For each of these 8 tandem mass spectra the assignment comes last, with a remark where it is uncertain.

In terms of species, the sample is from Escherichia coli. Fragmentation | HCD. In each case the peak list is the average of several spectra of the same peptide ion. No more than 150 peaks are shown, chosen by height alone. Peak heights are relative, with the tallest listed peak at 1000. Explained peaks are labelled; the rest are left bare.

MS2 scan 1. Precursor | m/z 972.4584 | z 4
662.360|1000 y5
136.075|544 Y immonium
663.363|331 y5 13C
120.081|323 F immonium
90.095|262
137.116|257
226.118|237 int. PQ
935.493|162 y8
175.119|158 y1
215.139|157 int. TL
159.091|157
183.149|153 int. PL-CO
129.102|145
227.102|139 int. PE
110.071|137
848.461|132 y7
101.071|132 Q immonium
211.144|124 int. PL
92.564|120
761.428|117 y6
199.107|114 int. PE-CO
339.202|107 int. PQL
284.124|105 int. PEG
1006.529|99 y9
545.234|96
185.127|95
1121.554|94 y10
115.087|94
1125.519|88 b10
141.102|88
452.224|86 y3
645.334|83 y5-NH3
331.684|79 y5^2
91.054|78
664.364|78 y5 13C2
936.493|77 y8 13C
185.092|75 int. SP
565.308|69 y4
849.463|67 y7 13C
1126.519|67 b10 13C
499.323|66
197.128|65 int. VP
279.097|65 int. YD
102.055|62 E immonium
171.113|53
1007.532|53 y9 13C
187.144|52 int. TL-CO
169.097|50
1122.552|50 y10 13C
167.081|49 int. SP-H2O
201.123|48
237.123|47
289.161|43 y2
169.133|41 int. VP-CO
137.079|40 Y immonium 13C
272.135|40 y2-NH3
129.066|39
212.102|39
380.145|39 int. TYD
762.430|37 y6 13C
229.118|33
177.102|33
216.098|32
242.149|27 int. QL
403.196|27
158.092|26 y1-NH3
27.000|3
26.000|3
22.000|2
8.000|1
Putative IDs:
- KTLVYC[Carbamidomethyl]SEGSPEGFN[Deamidated]PQLFTSGTTYDASSVPLYNR (0.90)
Calculated mass: 3885.8044 Da

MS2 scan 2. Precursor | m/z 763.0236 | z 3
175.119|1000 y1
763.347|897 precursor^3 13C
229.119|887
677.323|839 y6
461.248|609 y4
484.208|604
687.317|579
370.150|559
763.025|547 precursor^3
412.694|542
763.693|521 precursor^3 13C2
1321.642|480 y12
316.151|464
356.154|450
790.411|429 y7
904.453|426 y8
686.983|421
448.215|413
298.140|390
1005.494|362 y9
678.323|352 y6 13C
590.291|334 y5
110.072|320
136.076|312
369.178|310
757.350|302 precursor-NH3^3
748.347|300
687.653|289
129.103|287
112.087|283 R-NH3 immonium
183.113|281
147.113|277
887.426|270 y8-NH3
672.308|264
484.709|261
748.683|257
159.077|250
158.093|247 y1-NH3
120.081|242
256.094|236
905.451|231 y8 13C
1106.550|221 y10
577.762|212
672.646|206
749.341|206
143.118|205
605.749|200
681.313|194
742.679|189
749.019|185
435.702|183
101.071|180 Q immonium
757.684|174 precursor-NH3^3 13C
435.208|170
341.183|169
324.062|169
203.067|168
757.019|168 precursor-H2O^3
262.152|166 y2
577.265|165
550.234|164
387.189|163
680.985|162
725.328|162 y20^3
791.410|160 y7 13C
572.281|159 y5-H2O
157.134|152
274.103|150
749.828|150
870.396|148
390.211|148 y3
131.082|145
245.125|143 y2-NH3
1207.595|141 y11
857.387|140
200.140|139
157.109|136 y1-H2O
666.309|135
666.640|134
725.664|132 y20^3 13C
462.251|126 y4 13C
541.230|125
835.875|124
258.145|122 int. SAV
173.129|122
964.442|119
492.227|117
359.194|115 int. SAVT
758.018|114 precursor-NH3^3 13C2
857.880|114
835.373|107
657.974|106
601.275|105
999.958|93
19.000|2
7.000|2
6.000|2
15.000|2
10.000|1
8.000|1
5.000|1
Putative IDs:
- LDSAVTNLNNTTTNLSEAQSR, carrying a potassium ion in place of a proton (+37.956 Da) at an undetermined site (0.99)

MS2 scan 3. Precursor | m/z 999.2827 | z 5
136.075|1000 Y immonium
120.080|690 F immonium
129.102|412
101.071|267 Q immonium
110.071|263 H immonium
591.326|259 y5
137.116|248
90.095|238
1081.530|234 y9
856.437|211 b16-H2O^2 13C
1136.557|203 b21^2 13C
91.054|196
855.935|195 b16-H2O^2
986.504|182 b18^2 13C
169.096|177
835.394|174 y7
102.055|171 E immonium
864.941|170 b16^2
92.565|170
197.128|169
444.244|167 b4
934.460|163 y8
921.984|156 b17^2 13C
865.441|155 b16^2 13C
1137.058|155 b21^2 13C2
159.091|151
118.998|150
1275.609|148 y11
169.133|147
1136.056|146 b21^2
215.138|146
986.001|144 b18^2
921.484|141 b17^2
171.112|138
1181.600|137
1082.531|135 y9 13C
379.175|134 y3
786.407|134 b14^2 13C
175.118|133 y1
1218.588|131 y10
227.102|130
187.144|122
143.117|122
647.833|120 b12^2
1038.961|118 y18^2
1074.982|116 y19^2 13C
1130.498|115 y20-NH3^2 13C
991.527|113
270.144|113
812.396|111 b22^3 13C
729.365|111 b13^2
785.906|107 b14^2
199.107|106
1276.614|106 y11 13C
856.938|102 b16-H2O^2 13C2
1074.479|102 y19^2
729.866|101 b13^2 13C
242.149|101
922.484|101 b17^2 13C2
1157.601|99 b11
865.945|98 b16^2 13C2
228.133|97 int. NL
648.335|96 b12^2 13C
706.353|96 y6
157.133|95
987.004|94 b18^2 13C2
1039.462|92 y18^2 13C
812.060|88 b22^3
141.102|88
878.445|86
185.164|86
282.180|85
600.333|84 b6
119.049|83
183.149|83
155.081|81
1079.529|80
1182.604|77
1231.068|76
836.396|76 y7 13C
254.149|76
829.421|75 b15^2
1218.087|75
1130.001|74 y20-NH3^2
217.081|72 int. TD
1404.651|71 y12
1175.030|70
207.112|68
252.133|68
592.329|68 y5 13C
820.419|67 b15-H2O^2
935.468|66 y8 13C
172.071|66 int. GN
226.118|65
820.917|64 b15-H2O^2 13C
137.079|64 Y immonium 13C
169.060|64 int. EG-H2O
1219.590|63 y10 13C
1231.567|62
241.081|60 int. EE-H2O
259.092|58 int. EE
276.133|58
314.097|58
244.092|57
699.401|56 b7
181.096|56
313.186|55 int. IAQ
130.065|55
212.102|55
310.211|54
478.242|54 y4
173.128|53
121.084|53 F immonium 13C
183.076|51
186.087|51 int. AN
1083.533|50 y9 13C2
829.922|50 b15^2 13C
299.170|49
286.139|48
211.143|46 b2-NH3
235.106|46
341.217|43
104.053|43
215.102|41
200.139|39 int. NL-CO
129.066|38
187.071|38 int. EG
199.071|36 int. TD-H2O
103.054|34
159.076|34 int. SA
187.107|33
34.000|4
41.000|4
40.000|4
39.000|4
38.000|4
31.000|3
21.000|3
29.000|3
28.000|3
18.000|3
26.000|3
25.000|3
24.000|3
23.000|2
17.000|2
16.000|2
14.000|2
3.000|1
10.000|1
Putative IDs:
- KVTDGVVTDEIHYLSAIEEGNYVIAQANSNLDEEGHFVEDLVTCR (0.99)
Calculated mass: 4991.3771 Da

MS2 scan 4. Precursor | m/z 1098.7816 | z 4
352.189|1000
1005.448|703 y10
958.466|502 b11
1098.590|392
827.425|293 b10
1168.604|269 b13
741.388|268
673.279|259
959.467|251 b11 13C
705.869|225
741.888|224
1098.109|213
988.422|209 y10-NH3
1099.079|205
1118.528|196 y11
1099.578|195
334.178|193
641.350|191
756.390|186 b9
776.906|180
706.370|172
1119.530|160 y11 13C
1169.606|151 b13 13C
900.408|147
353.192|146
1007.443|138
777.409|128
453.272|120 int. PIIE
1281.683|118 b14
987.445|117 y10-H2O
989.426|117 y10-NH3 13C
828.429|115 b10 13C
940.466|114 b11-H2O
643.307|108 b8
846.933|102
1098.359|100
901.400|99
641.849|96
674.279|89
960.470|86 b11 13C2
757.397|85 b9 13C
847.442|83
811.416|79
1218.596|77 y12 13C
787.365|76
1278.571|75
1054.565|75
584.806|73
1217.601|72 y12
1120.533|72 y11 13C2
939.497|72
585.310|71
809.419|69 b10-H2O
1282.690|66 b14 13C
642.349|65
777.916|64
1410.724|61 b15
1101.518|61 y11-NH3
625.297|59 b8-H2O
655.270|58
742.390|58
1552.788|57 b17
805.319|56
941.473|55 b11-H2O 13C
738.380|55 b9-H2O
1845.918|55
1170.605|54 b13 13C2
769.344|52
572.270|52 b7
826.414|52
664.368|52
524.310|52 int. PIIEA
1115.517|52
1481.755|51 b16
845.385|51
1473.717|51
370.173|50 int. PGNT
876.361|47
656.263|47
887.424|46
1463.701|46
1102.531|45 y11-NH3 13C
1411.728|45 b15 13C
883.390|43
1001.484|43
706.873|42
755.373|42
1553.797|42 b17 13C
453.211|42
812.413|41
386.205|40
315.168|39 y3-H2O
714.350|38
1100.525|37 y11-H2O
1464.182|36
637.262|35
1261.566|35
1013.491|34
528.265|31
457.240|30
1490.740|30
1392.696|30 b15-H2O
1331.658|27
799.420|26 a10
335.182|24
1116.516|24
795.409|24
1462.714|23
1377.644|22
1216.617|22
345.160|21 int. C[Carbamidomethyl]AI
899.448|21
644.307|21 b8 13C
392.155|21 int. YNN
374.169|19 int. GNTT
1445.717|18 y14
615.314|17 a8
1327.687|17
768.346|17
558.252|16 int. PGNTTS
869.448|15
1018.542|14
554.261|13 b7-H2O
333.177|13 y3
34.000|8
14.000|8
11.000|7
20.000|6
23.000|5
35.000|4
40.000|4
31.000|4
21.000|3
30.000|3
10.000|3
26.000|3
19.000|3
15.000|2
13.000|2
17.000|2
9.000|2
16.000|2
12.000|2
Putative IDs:
- LGEGSGAALAMPIIEAAC[Carbamidomethyl]AIYNNMGELAASN[Deamidated]IVLPGNTTSDLNS (0.40)
- LGEGSGAALAMPIIEAAC[Carbamidomethyl]AIYNN[Deamidated]MGELAASNIVLPGNTTSDLNS (0.25)
- LGEGSGAALAMPIIEAAC[Carbamidomethyl]AIYN[Deamidated]NMGELAASNIVLPGNTTSDLNS (0.25)

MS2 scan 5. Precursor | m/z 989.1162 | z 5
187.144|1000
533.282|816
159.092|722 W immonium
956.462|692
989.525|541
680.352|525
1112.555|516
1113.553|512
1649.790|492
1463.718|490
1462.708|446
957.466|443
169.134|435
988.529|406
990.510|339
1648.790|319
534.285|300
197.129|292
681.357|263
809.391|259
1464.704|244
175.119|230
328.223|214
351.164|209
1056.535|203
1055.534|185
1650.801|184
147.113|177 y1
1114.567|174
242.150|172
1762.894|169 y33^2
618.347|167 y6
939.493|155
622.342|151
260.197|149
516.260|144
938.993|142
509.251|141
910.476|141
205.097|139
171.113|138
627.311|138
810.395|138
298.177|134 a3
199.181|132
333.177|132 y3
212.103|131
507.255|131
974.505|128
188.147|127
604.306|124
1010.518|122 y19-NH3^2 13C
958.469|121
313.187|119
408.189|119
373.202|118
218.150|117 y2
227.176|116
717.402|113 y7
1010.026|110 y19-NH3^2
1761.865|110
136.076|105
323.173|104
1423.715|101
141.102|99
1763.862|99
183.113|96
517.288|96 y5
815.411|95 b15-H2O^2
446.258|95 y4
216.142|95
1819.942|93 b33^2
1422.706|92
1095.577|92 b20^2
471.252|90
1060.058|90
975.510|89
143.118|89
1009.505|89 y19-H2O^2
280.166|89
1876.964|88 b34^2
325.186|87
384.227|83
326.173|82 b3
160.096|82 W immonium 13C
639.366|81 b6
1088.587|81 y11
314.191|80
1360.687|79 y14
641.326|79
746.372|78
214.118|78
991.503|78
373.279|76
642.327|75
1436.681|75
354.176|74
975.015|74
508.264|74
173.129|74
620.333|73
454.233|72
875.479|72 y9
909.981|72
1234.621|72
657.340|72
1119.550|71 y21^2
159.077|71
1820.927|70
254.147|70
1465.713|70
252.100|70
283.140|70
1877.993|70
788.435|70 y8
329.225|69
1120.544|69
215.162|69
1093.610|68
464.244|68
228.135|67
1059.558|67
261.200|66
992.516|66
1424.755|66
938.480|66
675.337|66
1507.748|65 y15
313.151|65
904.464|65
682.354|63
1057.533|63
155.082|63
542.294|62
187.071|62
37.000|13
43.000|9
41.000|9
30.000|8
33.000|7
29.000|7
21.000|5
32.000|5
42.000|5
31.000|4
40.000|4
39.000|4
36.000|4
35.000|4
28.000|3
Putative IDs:
- LDPVTLEVTKAIHN[Deamidated]DLKPFGATIN[Deamidated]NTTQTLWFGNTVNSAVTAIDAK (0.40)
- LDPVTLEVTKAIHN[Deamidated]DLKPFGATINN[Deamidated]TTQTLWFGNTVNSAVTAIDAK (0.40)
- LDPVTLEVTKAIHNDLKPFGATIN[Deamidated]N[Deamidated]TTQTLWFGNTVNSAVTAIDAK (0.10)

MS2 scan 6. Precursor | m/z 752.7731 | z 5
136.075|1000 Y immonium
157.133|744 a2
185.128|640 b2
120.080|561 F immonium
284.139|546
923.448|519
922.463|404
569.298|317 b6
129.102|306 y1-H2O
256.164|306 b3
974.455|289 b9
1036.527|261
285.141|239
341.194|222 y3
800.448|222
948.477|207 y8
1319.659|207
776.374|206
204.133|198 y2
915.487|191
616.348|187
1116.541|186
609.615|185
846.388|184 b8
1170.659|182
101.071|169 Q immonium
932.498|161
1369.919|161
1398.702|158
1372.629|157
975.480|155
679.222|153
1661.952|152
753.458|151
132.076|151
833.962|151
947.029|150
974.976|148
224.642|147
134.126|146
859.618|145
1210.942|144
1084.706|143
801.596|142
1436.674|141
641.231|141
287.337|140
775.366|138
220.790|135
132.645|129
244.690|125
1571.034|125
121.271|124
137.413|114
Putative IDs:
- LAAPSEYNQVEYFSN[Deamidated]VKPDLFADVINKFM[Oxidation]AHGK (0.80)
- LAAPSEYN[Deamidated]QVEYFSNVKPDLFADVINKFM[Oxidation]AHGK (0.05)
- anything else (0.15)

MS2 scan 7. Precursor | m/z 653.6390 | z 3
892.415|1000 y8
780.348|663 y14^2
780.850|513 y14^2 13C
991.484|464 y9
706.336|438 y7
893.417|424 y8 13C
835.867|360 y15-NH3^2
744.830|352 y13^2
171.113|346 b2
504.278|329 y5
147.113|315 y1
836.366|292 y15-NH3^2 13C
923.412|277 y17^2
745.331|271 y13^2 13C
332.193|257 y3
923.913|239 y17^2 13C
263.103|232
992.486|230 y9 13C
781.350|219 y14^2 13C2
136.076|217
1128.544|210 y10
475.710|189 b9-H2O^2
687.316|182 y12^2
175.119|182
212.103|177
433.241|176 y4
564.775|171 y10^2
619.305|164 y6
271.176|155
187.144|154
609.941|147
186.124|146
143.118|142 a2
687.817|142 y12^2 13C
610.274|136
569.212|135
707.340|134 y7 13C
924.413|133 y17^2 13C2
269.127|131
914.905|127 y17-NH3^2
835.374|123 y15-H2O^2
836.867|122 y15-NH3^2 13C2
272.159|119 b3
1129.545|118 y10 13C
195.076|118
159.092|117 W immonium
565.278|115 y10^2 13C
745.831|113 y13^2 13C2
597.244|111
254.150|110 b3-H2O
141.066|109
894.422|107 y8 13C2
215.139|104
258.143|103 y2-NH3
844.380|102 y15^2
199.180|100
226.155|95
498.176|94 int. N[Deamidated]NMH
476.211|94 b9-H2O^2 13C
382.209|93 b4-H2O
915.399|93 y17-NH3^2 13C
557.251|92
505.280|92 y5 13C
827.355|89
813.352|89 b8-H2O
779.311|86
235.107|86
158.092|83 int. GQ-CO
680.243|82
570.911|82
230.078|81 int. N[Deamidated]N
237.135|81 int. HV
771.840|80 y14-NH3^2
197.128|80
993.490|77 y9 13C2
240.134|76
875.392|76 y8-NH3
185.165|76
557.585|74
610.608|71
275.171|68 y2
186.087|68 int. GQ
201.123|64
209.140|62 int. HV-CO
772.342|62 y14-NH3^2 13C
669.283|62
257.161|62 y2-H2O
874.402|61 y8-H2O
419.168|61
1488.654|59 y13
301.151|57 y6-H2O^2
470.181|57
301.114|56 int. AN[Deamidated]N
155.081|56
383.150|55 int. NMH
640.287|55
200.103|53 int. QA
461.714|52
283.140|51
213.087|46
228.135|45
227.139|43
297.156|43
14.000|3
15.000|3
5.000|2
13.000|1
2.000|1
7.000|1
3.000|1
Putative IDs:
- LGTQAN[Deamidated]NMHVWSDATGQK (0.85)
- LGTQANN[Deamidated]MHVWSDATGQK (0.15)
Calculated mass: 1957.8952 Da

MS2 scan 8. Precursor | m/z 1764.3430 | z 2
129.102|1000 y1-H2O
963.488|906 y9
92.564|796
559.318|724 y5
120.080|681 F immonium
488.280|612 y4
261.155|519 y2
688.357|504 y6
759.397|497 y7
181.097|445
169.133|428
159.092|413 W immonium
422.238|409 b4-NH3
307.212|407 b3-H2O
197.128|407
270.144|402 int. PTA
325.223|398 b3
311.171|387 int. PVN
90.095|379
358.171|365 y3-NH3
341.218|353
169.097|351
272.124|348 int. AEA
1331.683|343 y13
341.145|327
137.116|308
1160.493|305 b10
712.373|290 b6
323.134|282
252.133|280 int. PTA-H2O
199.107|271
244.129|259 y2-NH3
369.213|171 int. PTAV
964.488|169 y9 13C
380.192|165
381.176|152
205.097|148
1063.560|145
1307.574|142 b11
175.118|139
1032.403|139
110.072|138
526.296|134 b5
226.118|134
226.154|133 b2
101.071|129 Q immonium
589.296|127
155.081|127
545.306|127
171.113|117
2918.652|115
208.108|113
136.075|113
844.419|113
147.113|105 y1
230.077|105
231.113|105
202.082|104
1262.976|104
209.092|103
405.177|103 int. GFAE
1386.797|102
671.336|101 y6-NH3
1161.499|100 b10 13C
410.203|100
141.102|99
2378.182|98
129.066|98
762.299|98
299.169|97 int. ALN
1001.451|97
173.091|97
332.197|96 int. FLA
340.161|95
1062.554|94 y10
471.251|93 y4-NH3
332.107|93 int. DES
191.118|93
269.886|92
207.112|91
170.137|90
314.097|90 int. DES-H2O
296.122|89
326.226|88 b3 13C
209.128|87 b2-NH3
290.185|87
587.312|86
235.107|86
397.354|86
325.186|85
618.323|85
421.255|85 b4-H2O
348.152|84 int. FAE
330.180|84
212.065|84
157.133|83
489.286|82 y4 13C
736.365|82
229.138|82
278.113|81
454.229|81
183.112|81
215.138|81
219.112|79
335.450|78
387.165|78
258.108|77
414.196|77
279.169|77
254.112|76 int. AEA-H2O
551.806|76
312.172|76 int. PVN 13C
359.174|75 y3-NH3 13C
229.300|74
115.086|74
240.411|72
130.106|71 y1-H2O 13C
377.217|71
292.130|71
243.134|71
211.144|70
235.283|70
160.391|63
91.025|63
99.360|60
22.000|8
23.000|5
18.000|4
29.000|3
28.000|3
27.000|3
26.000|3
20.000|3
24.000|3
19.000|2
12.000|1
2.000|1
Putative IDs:
- KPVNSWTCEDFLAVDESFQPTAVGFAEALNNK (0.85)
- anything else (0.15)
Calculated mass: 3526.6715 Da